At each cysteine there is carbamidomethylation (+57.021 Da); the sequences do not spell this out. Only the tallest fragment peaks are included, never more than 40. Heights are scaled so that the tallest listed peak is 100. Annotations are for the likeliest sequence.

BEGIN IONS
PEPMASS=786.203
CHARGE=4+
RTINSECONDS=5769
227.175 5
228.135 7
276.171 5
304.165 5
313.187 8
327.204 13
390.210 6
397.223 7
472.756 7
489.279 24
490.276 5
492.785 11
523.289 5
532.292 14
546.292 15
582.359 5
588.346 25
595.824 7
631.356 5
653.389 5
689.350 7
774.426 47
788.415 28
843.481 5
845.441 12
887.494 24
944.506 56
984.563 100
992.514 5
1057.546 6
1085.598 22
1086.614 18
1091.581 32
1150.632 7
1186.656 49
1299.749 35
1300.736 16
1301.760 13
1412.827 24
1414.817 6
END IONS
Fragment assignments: 276.171 = y2 | 390.210 = y3 | 489.279 = y4 | 588.346 = y5 | 774.426 = y6 | 984.563 = y8 | 492.785 = y8^2 | 1186.656 = y10 | 1299.749 = y11 | 1412.827 = y12 | 689.350 = b7 | 788.415 = b8 | 887.494 = b9 | 944.506 = b10 | 472.756 = b10^2 | 1091.581 = b11 | 546.292 = b11^2 | 595.824 = b12^2 | 227.175 = int. LL | 228.135 = int. VAG | 304.165 = int. VGF | 313.187 = int. VVN | 327.204 = int. NVL | 397.223 = int. PLW
Top candidate: SSTGKDLVVGFVAGVVNVLLTTPLWVVNTR
Certainty: confident, 99%
Formula: C144H237N37O41; Theoretical neutral mass: 3140.7598 Da; Intensity explained: 79%; Bonds covered: 15 of 29; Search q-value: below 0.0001; Protein: Peroxisomal membrane protein PMP34 (Slc25a17, O70579); Taxon: Mus musculus; Neutral mass: 3140.783 Da; Residues the ladder does not order: S1-L7, A13-V18, P23-L24, T29-R30

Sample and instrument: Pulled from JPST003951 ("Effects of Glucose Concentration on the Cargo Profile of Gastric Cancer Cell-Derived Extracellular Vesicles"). The sample comes from Mus musculus. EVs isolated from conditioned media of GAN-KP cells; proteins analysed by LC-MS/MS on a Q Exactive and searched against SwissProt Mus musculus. Recorded for this sample: strain: GAN-KP gastric cancer cells; material: extracellular vesicles from conditioned medium. Enzyme: trypsin. Measurements were performed with Q Exactive as the instrument.